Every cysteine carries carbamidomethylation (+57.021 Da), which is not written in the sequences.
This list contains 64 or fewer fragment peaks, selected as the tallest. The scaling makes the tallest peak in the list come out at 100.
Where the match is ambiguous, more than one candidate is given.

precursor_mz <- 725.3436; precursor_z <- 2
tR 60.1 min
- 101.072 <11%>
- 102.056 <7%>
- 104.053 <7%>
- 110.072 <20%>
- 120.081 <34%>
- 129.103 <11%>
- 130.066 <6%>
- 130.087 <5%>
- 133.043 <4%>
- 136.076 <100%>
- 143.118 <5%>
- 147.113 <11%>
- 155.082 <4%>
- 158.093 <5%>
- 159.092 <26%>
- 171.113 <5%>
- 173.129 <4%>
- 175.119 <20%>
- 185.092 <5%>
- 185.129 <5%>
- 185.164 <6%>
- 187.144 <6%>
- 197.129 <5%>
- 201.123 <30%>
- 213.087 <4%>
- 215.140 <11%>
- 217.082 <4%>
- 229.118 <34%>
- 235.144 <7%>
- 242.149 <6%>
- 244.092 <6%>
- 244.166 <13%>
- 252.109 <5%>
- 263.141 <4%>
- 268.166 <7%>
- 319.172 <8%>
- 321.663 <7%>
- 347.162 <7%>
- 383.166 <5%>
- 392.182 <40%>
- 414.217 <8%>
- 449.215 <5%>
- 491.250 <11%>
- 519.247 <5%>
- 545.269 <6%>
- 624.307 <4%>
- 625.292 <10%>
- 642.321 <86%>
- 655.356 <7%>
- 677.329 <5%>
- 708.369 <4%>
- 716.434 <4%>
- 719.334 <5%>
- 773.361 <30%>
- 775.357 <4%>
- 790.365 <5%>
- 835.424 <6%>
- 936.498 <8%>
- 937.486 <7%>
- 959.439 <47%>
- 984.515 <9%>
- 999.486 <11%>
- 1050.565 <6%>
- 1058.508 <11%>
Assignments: 102.056: E immonium | 104.053: M immonium | 136.076: Y immonium | 158.093: y1-NH3 | 159.092: W immonium | 175.119: y1 | 201.123: a2 | 217.082: int(ES) | 229.118: b2 | 235.144: int(YV-CO) | 263.141: int(YV) | 319.172: y3 | 321.663: y6++ | 392.182: b3 | 449.215: int(YVW) | 491.250: b4 | 545.269: y5 | 624.307: y6-H2O | 625.292: y6-NH3 | 642.321: y6 | 677.329: b5 | 773.361: y7 | 790.365: b6-H2O | 959.439: y8 | 1058.508: y9
Best candidate: DLYVWMPPESGR [0.99]
Modified residues: none
Chemical formula: C66H96N16O19S
Calculated mass: 1448.6758 Da
Intensity explained: 64%
Measured neutral mass: 1448.673 Da

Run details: Peptides were produced with trypsin as the protease. These are HCD spectra.